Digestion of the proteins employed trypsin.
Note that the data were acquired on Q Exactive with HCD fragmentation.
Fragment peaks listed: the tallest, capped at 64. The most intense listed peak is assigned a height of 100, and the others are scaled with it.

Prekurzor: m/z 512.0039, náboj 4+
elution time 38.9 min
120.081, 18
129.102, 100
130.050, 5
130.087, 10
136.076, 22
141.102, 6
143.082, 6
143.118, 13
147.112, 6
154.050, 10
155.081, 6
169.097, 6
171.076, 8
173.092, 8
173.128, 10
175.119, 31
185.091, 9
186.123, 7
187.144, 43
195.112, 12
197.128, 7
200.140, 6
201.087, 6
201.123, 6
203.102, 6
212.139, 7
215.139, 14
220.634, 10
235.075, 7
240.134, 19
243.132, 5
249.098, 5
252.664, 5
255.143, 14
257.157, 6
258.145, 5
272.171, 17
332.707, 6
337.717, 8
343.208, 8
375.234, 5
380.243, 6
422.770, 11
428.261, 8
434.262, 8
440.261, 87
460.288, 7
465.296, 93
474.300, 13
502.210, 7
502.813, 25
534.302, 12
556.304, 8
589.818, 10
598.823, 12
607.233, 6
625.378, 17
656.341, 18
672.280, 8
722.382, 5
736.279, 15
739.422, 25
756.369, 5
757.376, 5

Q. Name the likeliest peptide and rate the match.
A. SM(ox)KEDEIEAEKNGKPAPR (secure)

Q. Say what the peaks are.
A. 175.119 y1 | 272.171 y2 | 343.208 y3 | 440.261 y4 | 220.634 y4++ | 625.378 y6 | 739.422 y7 | 434.262 y8++ | 534.302 y10++ | 598.823 y11++ | 235.075 b2 | 607.233 b5 | 736.279 b6 | 255.143 y2-NH3 | 589.818 y11-H2O++ | 171.076 b2-CH4SO | 672.280 b6-CH4SO | 428.261 int(KNGK) | 502.210 int(KEDE)

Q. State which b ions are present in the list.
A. b2, b5 and b6.

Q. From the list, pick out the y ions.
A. y1, y2, y3, y4, y6, y7, y8, y10 and y11.